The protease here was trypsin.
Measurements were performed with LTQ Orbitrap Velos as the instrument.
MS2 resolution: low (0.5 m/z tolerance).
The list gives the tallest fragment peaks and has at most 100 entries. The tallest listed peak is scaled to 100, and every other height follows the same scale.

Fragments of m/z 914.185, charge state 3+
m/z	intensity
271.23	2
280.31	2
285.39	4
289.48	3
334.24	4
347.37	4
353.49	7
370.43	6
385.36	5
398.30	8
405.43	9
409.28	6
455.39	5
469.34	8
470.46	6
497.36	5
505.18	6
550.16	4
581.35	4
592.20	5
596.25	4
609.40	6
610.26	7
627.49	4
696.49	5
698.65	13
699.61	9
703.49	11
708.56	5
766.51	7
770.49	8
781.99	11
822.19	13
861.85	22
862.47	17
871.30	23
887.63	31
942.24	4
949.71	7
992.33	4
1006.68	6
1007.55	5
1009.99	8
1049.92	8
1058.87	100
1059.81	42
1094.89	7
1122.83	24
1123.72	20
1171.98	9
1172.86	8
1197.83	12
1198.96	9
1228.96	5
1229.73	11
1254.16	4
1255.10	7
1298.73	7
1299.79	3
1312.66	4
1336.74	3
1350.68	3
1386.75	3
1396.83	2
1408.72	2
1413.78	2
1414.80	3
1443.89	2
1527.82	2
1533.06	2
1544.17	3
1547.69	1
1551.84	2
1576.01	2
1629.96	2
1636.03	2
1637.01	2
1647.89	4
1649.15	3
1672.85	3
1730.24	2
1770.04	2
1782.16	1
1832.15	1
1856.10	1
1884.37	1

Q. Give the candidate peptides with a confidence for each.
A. GQVLVKPGSVKPHTKFEAEVYVLSK (prob. 0.99)

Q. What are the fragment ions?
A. 347.37 -> y3, 398.30 -> b4, 469.34 -> a5, 497.36 -> b5, 609.40 -> y5, 698.65 -> y12-18(2+), 708.56 -> y6, 781.99 -> y21(3+), 1009.99 -> y18(2+), 1058.87 -> y19(2+), 1122.83 -> y20(2+), 1171.98 -> y21(2+), 1197.83 -> b22(2+), 1228.96 -> y22(2+), 1254.16 -> b23(2+), 1312.66 -> y11, 1413.78 -> y12, 1647.89 -> y14

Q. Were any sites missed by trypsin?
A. 1: after K15.

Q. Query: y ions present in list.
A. y3, y5, y6, y11, y12, y14, y18, y19, y20, y21 and y22.

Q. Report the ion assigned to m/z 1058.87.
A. Identity of m/z 1058.87: y19(2+) - the last 19 residues (PGSVKPHTKFEAEVYVLSK), charge 2+.